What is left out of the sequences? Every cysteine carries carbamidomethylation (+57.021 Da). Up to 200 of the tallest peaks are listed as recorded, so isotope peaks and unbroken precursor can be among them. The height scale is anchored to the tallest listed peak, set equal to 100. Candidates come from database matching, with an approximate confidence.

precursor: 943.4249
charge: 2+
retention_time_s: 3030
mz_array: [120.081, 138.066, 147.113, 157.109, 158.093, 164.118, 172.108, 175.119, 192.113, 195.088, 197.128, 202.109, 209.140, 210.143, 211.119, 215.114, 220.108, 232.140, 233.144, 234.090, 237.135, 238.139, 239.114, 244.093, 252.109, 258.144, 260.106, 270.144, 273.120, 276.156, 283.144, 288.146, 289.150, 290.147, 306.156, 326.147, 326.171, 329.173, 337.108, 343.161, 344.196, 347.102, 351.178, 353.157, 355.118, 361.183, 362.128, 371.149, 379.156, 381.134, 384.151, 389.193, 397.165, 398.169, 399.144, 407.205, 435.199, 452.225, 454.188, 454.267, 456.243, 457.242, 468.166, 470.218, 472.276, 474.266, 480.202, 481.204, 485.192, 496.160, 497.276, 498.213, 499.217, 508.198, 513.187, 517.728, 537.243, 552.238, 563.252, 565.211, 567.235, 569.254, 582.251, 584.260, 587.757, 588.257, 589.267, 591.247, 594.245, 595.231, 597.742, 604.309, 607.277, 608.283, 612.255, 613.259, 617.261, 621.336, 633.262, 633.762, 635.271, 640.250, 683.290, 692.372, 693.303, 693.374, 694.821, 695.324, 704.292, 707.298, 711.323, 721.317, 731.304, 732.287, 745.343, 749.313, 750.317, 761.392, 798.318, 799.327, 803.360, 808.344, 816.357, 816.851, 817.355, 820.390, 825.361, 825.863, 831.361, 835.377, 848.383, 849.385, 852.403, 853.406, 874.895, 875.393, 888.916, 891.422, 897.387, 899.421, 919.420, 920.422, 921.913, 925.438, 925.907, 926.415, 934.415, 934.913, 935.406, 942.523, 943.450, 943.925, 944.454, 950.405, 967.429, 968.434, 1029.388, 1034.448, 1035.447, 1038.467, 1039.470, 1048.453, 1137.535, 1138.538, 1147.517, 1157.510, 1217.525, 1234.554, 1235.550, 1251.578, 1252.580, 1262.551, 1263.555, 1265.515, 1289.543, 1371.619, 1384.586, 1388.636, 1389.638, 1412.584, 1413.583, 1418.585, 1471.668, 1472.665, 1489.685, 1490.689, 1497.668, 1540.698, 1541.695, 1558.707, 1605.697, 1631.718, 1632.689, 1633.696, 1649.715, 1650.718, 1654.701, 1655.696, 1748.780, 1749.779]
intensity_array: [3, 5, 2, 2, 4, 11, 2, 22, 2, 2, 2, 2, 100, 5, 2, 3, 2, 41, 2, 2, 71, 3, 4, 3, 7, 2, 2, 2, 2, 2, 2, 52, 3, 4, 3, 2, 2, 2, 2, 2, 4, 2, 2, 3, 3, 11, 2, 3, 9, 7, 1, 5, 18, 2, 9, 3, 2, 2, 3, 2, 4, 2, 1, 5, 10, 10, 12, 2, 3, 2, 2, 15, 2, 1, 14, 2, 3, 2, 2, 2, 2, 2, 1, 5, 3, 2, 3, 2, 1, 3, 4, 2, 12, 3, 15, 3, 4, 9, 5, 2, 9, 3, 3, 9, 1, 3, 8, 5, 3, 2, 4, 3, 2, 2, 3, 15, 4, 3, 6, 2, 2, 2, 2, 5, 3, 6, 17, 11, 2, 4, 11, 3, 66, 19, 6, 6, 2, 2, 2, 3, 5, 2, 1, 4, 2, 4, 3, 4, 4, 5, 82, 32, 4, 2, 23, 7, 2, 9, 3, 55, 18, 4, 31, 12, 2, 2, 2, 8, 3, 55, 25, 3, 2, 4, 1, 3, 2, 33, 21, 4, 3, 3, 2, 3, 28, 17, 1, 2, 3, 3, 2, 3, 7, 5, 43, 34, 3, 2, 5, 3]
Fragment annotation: 175.119 y1; 232.140 y2; 361.183 y3; 474.266 y4; 621.336 y5; 692.372 y6; 852.403 y7; 967.429 y8; 1038.467 y9; 1137.535 y10; 1251.578 y11; 1388.636 y12; 694.821 y12++; 1489.685 y13; 745.343 y13++; 1649.715 y14; 825.361 y14++; 1748.780 y15; 874.895 y15++; 237.135 b2; 397.165 b3; 498.213 b4; 635.271 b5; 749.313 b6; 848.383 b7; 919.420 b8; 1034.448 b9; 517.728 b9++; 597.742 b10++; 1265.515 b11; 633.262 b11++; 1412.584 b12; 1654.701 b14; 157.109 y1-H2O; 158.093 y1-NH3; 215.114 y2-NH3; 604.309 y5-NH3; 835.377 y7-NH3; 950.405 y8-NH3; 1234.554 y11-NH3; 1371.619 y12-NH3; 1471.668 y13-H2O; 1472.665 y13-NH3; 1631.718 y14-H2O; 1632.689 y14-NH3; 816.357 y14-H2O++; 816.851 y14-NH3++; 379.156 b3-H2O; 480.202 b4-H2O; 617.261 b5-H2O; 731.304 b6-H2O; 732.287 b6-NH3; 831.361 b7-NH3; 209.140 a2; 470.218 a4; 607.277 a5; 721.317 a6; 820.390 a7; 891.422 a8; 1384.586 a12; 934.415 parent-H2O++; 934.913 parent-NH3++; 211.119 int. TH-CO; 239.114 int. TH; 252.109 int. HN; 260.106 int. VC; 347.102 int. ADC; 351.178 int. HNV; 353.157 int. THN; 381.134 int. CTH-H2O; 399.144 int. CTH; 452.225 int. THNV; 513.187 int. CTHN; 120.081 imm F; 210.143 a2 iso1; 233.144 y2 iso1; 238.139 b2 iso1; 398.169 b3 iso1; 481.204 b4-H2O iso1; 499.217 b4 iso1; 608.283 a5 iso1; 633.762 b11++ iso1; 693.374 y6 iso1; 695.324 y12++ iso1; 750.317 b6 iso1; 817.355 y14-NH3++ iso1; 825.863 y14++ iso1; 849.385 b7 iso1; 853.406 y7 iso1; 875.393 y15++ iso1; 920.422 b8 iso1; 935.406 parent-NH3++ iso1; 968.434 y8 iso1; 1035.447 b9 iso1; 1039.470 y9 iso1; 1138.538 y10 iso1; 1235.550 y11-NH3 iso1; 1252.580 y11 iso1; 1389.638 y12 iso1; 1413.583 b12 iso1; 1490.689 y13 iso1; 1633.696 y14-NH3 iso1; 1650.718 y14 iso1; 1655.696 b14 iso1; 1749.779 y15 iso1
Possible identities:
  HVCTHNVADCAFLEGR (99%)
Mods: only the fixed ones | Backbone bonds with an ion: 15 of 15 | Measured neutral mass: 1884.835 Da

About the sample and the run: Source organism: Homo sapiens. The sample: clinical group: histologically normal; time: fetal; material: brain; extract: basic reversed-phase peptide fractionation; method: basic reversed-phase fractionation, LTQ Orbitrap Elite; fraction: 13. For digestion, trypsin was used. Fragmentation used: HCD.